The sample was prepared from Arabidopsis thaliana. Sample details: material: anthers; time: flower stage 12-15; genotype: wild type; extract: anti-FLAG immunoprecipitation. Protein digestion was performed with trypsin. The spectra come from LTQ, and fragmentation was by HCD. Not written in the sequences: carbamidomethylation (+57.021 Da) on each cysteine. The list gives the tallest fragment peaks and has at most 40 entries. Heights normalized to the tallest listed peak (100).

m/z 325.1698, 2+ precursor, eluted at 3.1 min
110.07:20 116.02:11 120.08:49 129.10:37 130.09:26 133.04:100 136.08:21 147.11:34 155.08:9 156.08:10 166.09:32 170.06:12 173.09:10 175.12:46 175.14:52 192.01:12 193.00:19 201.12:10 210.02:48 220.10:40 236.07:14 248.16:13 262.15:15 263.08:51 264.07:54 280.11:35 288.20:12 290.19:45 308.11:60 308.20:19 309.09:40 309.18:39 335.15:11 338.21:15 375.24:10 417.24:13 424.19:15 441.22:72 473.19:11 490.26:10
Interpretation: MVGGGTK, probability 90%
Modified residues: none
Elemental formula: C26H48N8O9S
Mass error: -2.2 ppm
Explained intensity: 10%
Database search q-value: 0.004
Neutral mass: 648.325 Da
Residues whose order the peaks leave open: M1-G5
Ion assignments: y1-H2O = 129.10, y1-NH3 = 130.09, y1 = 147.11, y4-NH3(2+) = 173.09, y2 = 248.16